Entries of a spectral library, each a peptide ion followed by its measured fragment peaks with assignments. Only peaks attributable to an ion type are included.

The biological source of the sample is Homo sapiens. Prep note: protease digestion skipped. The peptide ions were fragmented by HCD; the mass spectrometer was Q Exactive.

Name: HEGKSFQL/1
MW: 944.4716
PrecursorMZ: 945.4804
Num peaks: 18
84.082 17 imm K-NH3
86.097 15 imm L/I
110.072 22 imm H
120.081 4 imm F
267.109 62 b2
315.164 4 internal-EGK
324.131 13 b3
452.226 70 b4
539.256 26 b5
622.354 18 y5
658.334 7 a6
668.318 25 b6-H2O
679.378 100 y6
686.323 45 b6
790.405 7 y7-H2O
808.419 31 y7
814.383 75 b7
927.473 52 precursor-H2O
Match confidence: very strong, 99%